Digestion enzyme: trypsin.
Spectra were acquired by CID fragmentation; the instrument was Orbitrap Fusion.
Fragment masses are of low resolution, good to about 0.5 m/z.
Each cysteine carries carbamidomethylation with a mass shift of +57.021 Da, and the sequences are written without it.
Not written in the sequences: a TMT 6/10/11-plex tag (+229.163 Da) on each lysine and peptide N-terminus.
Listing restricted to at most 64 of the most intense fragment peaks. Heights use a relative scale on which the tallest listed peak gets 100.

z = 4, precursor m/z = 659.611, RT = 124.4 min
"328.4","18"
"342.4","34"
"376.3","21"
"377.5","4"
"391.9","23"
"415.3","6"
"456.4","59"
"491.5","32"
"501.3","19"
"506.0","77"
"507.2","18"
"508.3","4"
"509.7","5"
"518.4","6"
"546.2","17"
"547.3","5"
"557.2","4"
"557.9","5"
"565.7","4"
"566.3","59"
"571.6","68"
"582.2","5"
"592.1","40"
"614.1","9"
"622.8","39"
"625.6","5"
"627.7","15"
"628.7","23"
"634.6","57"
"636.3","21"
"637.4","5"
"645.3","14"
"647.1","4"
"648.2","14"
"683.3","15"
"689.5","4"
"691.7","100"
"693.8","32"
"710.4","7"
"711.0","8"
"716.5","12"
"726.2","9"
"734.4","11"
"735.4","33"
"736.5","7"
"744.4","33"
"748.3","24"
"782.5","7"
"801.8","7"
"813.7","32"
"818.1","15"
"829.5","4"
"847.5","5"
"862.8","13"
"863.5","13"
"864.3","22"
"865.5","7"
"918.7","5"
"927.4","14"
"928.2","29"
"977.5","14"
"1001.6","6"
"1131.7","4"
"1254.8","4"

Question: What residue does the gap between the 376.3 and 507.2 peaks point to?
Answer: Subtraction gives 130.9, which matches the residue mass of methionine (M) (131.0).

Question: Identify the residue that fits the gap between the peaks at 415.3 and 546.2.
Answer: The gap is 130.9, which matches methionine (M), residue mass 131.0.

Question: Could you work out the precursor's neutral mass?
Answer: It is 2634.415 Da, since (m/z − 1.00728) × 4 gives that value.

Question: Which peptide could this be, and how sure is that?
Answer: ANMHVEVMIPVLAHEVEMK
Match probability: 99%

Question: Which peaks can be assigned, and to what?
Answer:
* 376.3 = y1+
* 507.2 = y2+
* 636.3 = y3+
* 735.4 = y4+
* 864.3 = y5+
* 1001.6 = y6+
* 501.3 = y6++
* 691.7 = y10++
* 813.7 = y12++
* 863.5 = y13++
* 927.4 = y14++
* 977.5 = y15++
* 415.3 = b2+
* 546.2 = b3+
* 683.3 = b4+
* 342.4 = b4++
* 391.9 = b5++
* 456.4 = b6++
* 506.0 = b7++
* 571.6 = b8++
* 627.7 = b9++
* 726.2 = b11++
* 818.1 = b13++
* 634.6 = b15+++
* 847.5 = y5-NH3+
* 518.4 = a3+
* 508.3 = y2+ M+1
* 547.3 = b3+ M+1
* 637.4 = y3+ M+1
* 736.5 = y4+ M+1

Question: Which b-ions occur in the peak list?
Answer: b2, b3, b4, b5, b6, b7, b8, b9, b11, b13 and b15.

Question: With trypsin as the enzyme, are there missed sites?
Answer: Missed sites: 0.

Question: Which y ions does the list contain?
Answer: y1, y2, y3, y4, y5, y6, y10, y12, y13, y14 and y15.